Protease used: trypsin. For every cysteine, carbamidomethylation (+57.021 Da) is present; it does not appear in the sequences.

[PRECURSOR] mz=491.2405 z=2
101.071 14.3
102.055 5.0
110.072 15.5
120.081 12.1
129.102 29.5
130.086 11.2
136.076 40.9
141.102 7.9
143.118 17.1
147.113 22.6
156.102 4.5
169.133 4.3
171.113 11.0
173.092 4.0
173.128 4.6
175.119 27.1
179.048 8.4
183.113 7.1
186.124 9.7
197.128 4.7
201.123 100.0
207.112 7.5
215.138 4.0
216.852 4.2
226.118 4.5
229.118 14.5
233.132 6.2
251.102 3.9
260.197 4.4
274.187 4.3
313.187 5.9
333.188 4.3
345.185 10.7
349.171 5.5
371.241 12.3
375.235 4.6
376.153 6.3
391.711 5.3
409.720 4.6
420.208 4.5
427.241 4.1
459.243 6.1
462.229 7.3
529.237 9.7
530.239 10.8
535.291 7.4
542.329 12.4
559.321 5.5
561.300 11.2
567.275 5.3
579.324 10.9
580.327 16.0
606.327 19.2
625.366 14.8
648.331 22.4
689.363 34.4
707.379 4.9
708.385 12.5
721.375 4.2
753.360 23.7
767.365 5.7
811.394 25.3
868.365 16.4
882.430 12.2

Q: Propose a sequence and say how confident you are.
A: DIM(+15.99)AM(+15.99)QLK, probability 99%

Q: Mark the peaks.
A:
147.11	y1 +K
260.20	y2 +L
535.29	y4 +M(+15.99)Q
606.33	y5 +A
753.36	y6 +M(+15.99)
229.12	b2 +DI
376.15	b3 +M(+15.99)
129.10	y1-H2O
130.09	y1-NH3
542.33	y5-CH4SO
689.36	y6-CH4SO
201.12	a2
459.24	precursor-CH4SO++
101.07	imm Q

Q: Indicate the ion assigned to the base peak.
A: m/z 201.123 is assigned as a2, that is, the first 2 residues (DI), charge 1+, minus CO.

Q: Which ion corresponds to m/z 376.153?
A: m/z 376.153: b3, the first 3 residues (DIM), charge 1+.